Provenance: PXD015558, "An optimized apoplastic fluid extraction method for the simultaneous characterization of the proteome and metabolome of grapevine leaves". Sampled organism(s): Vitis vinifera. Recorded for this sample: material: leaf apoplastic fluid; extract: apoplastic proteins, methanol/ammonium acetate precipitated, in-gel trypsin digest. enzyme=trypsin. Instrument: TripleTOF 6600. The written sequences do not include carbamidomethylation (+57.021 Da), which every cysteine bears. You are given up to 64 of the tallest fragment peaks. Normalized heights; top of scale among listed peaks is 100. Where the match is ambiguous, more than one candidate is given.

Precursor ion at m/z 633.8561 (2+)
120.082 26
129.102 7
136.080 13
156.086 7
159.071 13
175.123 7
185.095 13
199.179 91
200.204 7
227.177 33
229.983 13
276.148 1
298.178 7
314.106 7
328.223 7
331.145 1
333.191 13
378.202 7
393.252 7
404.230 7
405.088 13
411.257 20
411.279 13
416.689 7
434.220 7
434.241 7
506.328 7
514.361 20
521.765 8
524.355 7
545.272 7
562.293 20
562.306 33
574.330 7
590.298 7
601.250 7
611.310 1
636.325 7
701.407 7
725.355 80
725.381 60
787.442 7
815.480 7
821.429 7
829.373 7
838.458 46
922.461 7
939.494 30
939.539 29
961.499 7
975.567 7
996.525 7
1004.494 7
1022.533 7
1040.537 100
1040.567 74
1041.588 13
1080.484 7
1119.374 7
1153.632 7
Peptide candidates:
1. LITTLYQTTGR | very strong, 99%
Modifications: none; Molecular formula: C56H95N15O18; Calculated monoisotopic mass: 1265.6980 Da; Precursor mass error: -0.2 ppm; Explained intensity: 50%; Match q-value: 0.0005; Measured neutral mass: 1265.698 Da; Residues the ladder does not order: T9-G10
Assignments: 175.123 y(1), 199.179 a(2), 227.177 b(2), 328.223 b(3), 333.191 y(3), 378.202 int(TLY), 411.257 b(4)-H2O, 434.241 y(4), 524.355 b(5)-H2O, 545.272 y(5)-NH3, 562.293 y(5), 725.355 y(6), 815.480 b(7)-H2O, 821.429 y(7)-NH3, 838.458 y(7), 922.461 y(8)-NH3, 939.494 y(8), 1022.533 y(9)-H2O, 1040.537 y(9), 1153.632 y(10)